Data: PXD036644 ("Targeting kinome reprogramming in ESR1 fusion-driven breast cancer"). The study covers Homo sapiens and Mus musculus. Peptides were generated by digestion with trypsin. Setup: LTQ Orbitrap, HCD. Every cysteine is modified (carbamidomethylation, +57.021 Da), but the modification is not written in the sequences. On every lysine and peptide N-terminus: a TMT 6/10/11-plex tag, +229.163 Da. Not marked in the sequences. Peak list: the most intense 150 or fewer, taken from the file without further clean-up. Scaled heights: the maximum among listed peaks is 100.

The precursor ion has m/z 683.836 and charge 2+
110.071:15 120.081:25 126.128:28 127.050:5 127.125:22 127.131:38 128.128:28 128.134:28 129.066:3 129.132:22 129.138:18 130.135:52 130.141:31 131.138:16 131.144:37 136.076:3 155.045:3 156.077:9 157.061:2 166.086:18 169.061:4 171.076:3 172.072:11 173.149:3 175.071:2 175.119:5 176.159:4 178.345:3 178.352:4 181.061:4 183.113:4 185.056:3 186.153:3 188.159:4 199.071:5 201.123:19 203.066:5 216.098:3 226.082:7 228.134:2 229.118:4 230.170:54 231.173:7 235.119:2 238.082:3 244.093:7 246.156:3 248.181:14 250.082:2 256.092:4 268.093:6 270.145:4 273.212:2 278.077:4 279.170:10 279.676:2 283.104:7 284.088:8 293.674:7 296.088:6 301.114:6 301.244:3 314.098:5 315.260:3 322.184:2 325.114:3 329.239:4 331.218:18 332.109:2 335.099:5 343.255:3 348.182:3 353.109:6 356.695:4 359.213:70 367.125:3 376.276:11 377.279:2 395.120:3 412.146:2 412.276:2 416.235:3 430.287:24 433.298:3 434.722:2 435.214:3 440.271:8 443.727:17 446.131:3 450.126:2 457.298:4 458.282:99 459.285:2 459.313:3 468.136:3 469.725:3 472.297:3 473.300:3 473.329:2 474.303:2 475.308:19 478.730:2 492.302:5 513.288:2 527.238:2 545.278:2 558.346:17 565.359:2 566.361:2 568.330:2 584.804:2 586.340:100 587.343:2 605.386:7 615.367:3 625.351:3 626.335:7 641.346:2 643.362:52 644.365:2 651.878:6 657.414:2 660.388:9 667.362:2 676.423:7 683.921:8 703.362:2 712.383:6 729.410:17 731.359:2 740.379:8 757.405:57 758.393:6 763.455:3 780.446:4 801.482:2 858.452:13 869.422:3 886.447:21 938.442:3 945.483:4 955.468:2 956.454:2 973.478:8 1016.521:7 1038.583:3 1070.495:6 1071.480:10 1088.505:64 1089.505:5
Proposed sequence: EVQGNESDLF (high)
Mods: only the fixed ones
Explained intensity: 74%
Bond coverage: 9 of 9
Observed mass: 1365.657 Da
Termini: one end was not made by the enzyme
Residues whose order the peaks leave open: none
Fragment assignments:
* 120.081 = imm F
* 126.128 = reporter ion
* 127.125 = reporter ion
* 127.131 = reporter ion
* 128.128 = reporter ion
* 128.134 = reporter ion
* 129.132 = reporter ion
* 129.138 = reporter ion
* 130.135 = reporter ion
* 130.141 = reporter ion
* 131.138 = reporter ion
* 131.144 = reporter ion
* 166.086 = y1+
* 172.072 = internal GN
* 175.071 = internal SD-CO
* 185.056 = internal SD-H2O
* 201.123 = internal DL-CO
* 203.066 = internal SD
* 216.098 = internal NE-CO
* 226.082 = internal NE-H2O
* 228.134 = internal VQ
* 229.118 = internal DL
* 230.170 = intact tag
* 231.173 = intact tag M+1
* 244.093 = internal NE
* 279.170 = y2+
* 283.104 = internal GNE-H2O
* 301.114 = internal GNE
* 314.098 = internal ESD-H2O
* 331.218 = a1+
* 332.109 = internal ESD
* 359.213 = b1+
* 430.287 = a2+
* 440.271 = b2-H2O+
* 458.282 = b2+
* 459.285 = b2+ M+1
* 558.346 = a3+
* 568.330 = b3-H2O+
* 586.340 = b3+
* 587.343 = b3+ M+1
* 615.367 = a4+
* 625.351 = b4-H2O+
* 626.335 = b4-NH3+
* 643.362 = b4+
* 644.365 = b4+ M+1
* 729.410 = a5+
* 740.379 = b5-NH3+
* 757.405 = b5+
* 858.452 = a6+
* 869.422 = b6-NH3+
* 886.447 = b6+
* 945.483 = a7+
* 955.468 = b7-H2O+
* 956.454 = b7-NH3+
* 973.478 = b7+
* 1070.495 = b8-H2O+
* 1071.480 = b8-NH3+
* 1088.505 = b8+
* 1089.505 = b8+ M+1